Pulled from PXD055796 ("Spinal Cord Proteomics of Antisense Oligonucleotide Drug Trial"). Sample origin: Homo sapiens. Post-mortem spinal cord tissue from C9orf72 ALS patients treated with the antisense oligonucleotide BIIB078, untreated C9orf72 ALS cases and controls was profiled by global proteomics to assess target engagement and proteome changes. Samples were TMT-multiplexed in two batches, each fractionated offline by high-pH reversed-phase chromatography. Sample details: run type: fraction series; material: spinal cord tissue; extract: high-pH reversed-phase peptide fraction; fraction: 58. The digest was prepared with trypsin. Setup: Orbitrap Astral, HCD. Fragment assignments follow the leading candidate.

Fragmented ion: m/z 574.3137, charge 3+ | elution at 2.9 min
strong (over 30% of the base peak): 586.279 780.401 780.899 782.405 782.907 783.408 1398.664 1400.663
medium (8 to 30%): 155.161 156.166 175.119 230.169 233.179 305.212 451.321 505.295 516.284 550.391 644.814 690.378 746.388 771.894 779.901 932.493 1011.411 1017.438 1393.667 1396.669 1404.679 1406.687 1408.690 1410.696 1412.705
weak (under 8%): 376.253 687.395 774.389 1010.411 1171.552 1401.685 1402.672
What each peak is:
- 451.321: y(1)
- 550.391: y(2)
- 687.395: y(3)
- 932.493: y(6)
- 516.284: y(7)++
- 376.253: b(1)
- 690.378: b(4)
- 1171.552: b(9)
- 305.212: whole tag
Top candidate: [+304.2071]-AANEVSSADVK[+304.2071] and a sodium ion in place of a proton (+21.982 Da), position not fixed by the fragments
Reliability: toss-up, 40%